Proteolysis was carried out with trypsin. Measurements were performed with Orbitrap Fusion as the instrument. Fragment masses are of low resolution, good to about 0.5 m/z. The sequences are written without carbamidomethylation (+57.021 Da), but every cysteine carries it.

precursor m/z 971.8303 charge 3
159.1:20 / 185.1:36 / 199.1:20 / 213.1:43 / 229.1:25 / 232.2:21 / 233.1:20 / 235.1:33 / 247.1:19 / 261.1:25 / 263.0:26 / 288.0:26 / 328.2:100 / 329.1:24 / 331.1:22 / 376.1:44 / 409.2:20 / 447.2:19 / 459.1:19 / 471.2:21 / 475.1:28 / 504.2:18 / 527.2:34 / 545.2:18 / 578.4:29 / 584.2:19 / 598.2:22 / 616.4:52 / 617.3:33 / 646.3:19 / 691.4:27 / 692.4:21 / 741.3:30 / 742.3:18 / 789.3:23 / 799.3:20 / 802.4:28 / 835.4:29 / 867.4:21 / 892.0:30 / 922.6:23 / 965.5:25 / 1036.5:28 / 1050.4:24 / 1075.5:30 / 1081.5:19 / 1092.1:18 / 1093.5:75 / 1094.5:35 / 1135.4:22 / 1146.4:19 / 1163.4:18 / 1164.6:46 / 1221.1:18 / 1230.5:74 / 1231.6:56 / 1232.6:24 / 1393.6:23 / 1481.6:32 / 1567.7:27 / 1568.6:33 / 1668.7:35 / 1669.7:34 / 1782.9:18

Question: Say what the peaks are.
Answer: {"y2 +GR": 232.2, "y6": 616.4, "y7 +W": 802.4, "y8 +Y": 965.5, "y9 +A": 1036.5, "y10 +G": 1093.5, "y11 +H": 1230.5, "y12 +Y": 1393.6, "y13^2+ +S": 741.3, "y14 +S": 1567.7, "y15 +T": 1668.7, "y15^2+": 835.4, "y21^2+": 1135.4, "y22^2+ +G": 1163.4, "b2 +VL": 213.1, "b3 +D": 328.2, "b4 +F": 475.1, "b8": 789.3, "y10-18": 1075.5, "a2": 185.1, "Imm-W": 159.1, "y10 iso1": 1094.5, "y11 iso1": 1231.6, "y15 iso1": 1669.7}

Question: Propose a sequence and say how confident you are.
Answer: VLDFLGSGETILTSSYHGAYWGTLLGR (confidence 99%)

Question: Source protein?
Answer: Polysaccharide pyruvyl transferase domain-containing protein (Tery_2508, Q111W0), residues 197 to 223.

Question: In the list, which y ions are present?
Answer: y2, y6, y7, y8, y9, y10, y11, y12, y13, y14, y15, y21 and y22.